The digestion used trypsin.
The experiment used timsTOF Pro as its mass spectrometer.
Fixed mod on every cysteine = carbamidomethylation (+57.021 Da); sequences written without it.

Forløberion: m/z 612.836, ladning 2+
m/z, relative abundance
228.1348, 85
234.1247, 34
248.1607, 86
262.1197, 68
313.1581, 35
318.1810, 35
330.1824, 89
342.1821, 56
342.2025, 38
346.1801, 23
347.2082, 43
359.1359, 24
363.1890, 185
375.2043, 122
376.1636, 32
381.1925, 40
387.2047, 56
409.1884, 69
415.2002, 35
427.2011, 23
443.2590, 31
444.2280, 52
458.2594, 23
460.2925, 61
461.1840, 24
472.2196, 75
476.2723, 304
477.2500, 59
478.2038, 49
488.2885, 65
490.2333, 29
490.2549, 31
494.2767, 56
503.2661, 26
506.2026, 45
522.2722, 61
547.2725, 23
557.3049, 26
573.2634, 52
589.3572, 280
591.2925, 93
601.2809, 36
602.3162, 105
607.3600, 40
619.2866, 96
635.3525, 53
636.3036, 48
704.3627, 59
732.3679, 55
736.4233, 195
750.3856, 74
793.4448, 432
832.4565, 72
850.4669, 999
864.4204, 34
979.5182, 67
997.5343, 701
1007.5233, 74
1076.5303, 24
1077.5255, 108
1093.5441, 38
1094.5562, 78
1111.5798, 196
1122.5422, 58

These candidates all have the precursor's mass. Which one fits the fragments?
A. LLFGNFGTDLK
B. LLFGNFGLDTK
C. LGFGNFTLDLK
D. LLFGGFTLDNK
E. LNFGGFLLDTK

Select E (LNFGGFLLDTK).

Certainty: 0.99
Peak labels:
- y_8, 850.47
- y_9, 997.53
- y_7, 793.44
- y_4, 476.27
- y_5, 589.36
- y_10, 1111.58
- y_6, 736.42
- y_3, 363.19
- b_3, 375.20
- b_6-NH3, 619.29
- y_2, 248.16
- b_2, 228.13
- y_10-NH3, 1094.56
- b_5-NH3, 472.22
- y_8-H2O, 832.46
- int. FGGF, 409.19
- int. NF, 262.12
- y_9-H2O, 979.52
- b_7-NH3, 732.37
- a_3, 347.21
- int. LLD, 342.20
- int. GFL, 318.18
- b_4-NH3, 415.20
- int. NF-CO, 234.12
- int. NFGG, 376.16
- y_4-H2O, 458.26